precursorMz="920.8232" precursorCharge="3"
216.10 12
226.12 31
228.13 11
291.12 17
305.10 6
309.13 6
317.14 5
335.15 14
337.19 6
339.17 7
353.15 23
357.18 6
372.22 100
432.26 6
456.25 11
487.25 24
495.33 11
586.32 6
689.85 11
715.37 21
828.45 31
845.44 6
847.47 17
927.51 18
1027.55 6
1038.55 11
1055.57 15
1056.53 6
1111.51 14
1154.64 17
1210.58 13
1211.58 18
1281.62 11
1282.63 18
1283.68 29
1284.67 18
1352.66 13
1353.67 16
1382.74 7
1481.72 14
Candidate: NTHPGKIVSTSQQVEVQVLEVDPQK 99%
Molecular formula: C119H198N34O41
Monoisotopic mass: 2759.4454 Da
Backbone bonds with an ion: 13 of 24
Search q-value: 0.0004
Observed mass: 2759.448 Da
Fragment matches: 216.10 (b2), 226.12 (internal PQ), 228.13 (internal QV), 335.15 (b3-H2O), 339.17 (internal QVE-H2O), 353.15 (b3), 357.18 (internal QVE), 372.22 (y3), 456.25 (internal QVEV), 487.25 (y4), 495.33 (internal PGKIV), 586.32 (y5), 689.85 (b13++), 715.37 (y6), 828.45 (y7), 847.47 (b8), 927.51 (y8), 1038.55 (y9-NH3), 1055.57 (y9), 1154.64 (y10), 1283.68 (y11), 1382.74 (y12)

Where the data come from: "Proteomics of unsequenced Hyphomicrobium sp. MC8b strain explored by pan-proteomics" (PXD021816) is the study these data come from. Species of origin: Hyphomicrobium sp. MC8b. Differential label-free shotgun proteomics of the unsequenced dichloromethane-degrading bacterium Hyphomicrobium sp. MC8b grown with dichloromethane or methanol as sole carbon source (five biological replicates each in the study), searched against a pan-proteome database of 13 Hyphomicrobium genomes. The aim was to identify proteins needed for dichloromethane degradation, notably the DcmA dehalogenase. Sample details: strain: MC8b; material: cells; medium: mineral minimal medium; time: exponential phase; genome: PRJEB40967. Protein digestion was performed with trypsin. Instrument: Q Exactive HF.